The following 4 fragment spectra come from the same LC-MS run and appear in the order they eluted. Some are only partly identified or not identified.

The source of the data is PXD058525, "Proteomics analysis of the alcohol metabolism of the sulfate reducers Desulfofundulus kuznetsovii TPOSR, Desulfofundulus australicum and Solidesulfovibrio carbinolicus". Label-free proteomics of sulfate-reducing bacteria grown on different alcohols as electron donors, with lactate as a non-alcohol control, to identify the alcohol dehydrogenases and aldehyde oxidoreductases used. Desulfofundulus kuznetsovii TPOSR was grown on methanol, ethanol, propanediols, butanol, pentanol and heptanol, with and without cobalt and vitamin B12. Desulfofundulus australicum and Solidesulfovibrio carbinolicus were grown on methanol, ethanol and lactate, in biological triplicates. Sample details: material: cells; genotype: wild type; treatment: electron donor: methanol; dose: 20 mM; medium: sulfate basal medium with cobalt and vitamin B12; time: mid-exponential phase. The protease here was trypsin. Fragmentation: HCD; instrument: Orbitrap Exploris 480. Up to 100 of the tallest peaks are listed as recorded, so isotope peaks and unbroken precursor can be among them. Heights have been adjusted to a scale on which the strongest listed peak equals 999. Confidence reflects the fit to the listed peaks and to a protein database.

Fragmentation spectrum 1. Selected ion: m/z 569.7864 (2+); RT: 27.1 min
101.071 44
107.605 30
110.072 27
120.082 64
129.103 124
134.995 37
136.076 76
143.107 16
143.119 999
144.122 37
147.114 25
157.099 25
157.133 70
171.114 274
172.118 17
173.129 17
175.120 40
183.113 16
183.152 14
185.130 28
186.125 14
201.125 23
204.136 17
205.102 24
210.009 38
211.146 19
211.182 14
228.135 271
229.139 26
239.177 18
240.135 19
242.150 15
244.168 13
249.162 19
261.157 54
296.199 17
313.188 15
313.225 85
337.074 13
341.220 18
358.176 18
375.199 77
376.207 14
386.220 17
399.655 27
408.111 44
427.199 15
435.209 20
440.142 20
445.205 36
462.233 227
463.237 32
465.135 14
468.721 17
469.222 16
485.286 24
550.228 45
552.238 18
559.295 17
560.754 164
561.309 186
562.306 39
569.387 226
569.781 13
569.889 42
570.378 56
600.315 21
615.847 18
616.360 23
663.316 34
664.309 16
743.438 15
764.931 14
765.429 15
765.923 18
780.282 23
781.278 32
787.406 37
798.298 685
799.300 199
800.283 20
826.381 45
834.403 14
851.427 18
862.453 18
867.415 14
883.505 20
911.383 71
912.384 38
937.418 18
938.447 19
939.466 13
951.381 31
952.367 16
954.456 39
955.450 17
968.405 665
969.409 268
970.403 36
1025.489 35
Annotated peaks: 101.071 is imm. Q, 136.076 is imm. Y, 157.133 is a2, 175.120 is y1, 185.130 is b2, 313.188 is b3, 435.209 is y3, 468.721 is y7-H2O 2+, 469.222 is y7-H2O 2+ M+1, 550.228 is y4, 569.781 is parent 2+, 663.316 is y5, 826.381 is y6, 937.418 is y7-NH3, 954.456 is y7
Suggested sequence: AIQYLDEMR (strong)
Mods: none
Elemental formula: C49H79N13O16S
Precursor mass error: +8.3 ppm
Explained intensity: 8%
Order not shown by the fragments: A1-I2, E7-M8

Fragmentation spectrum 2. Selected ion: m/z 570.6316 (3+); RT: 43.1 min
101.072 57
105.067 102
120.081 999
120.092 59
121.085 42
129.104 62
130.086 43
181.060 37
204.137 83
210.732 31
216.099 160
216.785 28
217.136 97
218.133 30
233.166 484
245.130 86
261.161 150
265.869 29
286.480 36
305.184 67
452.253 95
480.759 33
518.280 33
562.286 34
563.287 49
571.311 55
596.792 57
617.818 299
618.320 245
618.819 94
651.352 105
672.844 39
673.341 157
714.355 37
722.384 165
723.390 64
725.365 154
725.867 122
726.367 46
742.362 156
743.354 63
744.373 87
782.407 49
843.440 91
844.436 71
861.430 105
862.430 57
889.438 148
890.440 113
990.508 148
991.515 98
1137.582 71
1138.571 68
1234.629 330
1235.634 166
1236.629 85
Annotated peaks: no assignments
Suggested sequence: unknown

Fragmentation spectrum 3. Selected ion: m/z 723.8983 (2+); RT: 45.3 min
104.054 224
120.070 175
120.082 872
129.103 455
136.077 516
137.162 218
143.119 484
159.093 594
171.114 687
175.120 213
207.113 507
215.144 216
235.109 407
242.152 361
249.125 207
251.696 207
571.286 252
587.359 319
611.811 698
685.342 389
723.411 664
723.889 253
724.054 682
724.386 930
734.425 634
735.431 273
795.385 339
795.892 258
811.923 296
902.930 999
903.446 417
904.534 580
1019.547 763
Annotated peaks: 120.082 is imm. F, 129.103 is y1-H2O, 143.119 is a2, 159.093 is imm. W, 171.114 is b2, 242.152 is b3, 587.359 is y7, 734.425 is y8, 735.431 is y8 M+1, 904.534 is y10
Suggested sequence: AVAWDGIFAGLAAGK (strong)
Mods: none
Elemental formula: C68H103N17O18
Precursor mass error: +10.6 ppm
Explained intensity: 35%
From protein: Basic amino acid ABC transporter substrate-binding protein (C3Y92_06705, A0A4P6HIG6)
Order not shown by the fragments: A1-V2, W4-D5, G6-I7, A9-K15

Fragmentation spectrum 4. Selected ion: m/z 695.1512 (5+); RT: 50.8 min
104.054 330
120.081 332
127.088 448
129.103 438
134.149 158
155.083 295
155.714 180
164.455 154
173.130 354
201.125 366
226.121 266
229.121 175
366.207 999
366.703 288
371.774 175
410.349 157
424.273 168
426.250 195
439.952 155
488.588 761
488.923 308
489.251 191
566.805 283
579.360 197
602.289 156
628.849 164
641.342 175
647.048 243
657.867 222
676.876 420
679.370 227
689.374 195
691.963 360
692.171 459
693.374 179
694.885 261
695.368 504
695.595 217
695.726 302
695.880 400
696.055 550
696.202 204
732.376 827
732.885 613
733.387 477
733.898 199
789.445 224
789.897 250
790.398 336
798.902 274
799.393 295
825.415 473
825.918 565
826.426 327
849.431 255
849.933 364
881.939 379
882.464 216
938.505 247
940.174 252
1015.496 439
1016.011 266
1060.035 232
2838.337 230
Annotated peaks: no assignments
Suggested sequence: none found